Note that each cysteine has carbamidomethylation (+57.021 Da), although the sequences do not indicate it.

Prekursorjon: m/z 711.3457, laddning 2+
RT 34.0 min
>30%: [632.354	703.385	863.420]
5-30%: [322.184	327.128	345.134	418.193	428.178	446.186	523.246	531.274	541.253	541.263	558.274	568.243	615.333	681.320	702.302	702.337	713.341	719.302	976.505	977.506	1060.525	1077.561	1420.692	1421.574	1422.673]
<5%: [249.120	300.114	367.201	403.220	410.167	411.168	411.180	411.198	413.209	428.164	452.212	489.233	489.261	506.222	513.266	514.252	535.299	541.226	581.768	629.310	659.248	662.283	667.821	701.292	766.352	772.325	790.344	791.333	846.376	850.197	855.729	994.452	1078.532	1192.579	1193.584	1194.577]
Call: GATDTICAPGGVFR 99%
Modifications: only the fixed ones; Formula: C60H96N18O20S; Explained intensity: 64%; Bond coverage: 8 of 13; Termini: one end was not made by the enzyme; Stretches of unproven order: G1-T3, G10-V12, F13-R14
Peaks accounted for: 632.35 = y6 | 863.42 = y8 | 703.39 = y7 | 702.34 = p-H2O²⁺ | 428.18 = b5-H2O | 446.19 = b5 | 976.51 = y9 | 1077.56 = y10 | 541.26 = b6-H2O | 719.30 = b7 | 322.18 = y2 | 345.13 = b4 | 418.19 = a5 | 1060.53 = y10-NH3 | 327.13 = b4-H2O | 615.33 = y6-NH3 | 1194.58 = y11 M+2 | 535.30 = y5 | 772.33 = b8-H2O | 790.34 = b8 | 1193.58 = y11 M+1 | 701.29 = b7-H2O | 1192.58 = y11 | 846.38 = y8-NH3

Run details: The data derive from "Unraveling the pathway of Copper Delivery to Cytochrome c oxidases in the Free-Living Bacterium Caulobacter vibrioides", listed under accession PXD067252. The sample is from Caulobacter vibrioides NA1000. Recorded for this sample: strain: NA1000; material: whole cells. For digestion, trypsin was used. Run on timsTOF Pro.